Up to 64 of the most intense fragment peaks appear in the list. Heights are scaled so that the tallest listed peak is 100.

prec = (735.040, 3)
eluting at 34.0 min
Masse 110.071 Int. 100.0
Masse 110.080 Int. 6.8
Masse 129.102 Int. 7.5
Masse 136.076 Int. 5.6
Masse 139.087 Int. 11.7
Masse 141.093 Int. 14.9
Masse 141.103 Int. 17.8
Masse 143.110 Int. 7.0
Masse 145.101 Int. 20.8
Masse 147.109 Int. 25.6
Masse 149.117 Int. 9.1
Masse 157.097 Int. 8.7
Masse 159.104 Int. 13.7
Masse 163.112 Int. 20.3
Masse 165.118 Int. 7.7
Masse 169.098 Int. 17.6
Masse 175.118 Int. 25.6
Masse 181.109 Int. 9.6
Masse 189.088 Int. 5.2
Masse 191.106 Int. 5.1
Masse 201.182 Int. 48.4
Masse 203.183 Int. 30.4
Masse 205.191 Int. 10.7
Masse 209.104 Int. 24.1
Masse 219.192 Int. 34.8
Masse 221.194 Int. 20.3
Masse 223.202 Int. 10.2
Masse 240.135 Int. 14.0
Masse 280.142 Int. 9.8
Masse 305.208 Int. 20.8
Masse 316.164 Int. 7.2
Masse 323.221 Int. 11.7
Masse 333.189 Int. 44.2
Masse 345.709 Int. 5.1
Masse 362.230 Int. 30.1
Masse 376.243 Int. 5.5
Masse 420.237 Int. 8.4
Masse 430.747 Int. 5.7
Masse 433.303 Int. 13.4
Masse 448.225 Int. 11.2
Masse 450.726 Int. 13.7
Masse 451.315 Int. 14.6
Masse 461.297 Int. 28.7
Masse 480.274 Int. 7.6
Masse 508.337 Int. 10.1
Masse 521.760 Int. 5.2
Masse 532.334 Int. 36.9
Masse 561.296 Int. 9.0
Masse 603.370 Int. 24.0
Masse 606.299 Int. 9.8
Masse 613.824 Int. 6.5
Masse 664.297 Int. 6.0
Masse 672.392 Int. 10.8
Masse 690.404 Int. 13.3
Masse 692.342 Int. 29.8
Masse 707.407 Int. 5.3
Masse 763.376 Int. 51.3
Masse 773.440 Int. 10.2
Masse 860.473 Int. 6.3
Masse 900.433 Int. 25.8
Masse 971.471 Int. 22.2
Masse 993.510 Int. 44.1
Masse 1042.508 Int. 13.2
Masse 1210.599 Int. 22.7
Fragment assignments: {"175.118": "y1 +R", "333.189": "y3 +SA", "561.296": "y5 +LD", "692.342": "y6 +M", "763.376": "y7 +A", "900.433": "y8 +H", "450.726": "y8^2", "971.471": "y9 +A", "1042.508": "y10 +A", "521.760": "y10^2", "1210.599": "y12 +PA", "362.230": "b1 +[iTRAQ8plex]-G", "461.297": "b2 +V", "532.334": "b3 +A", "603.370": "b4 +A", "690.404": "b5 +S", "993.510": "b8 +TSD", "316.164": "y3-NH3", "672.392": "b5-H2O", "773.440": "b6-H2O", "860.473": "b7-H2O", "433.303": "a2", "141.103": "PA-CO internal", "169.098": "PA internal", "181.109": "AH-CO internal", "189.088": "ST internal", "209.104": "AH internal", "240.135": "PAA internal", "280.142": "AAH internal", "110.071": "immonium H"}
Possible peptides:
  [iTRAQ8plex]-GVAASTSDPAAAHAMLDSAR, very strong
Formula: C84[13C]7H151N28[15N]O32S | Calculated monoisotopic mass: 2202.1006 Da | Explained intensity: 61% | Bond coverage: 14 of 19 | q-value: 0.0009 | Precursor neutral mass: 2202.098 Da

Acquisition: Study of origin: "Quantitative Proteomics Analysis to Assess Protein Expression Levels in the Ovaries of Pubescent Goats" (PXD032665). The sample material stems from Capra hircus. Recorded for this sample: strain: Anhui white goat; material: ovary; itraq mix: prepubertal and pubertal ovaries. enzyme=trypsin. The instrument in this experiment was Q Exactive HF.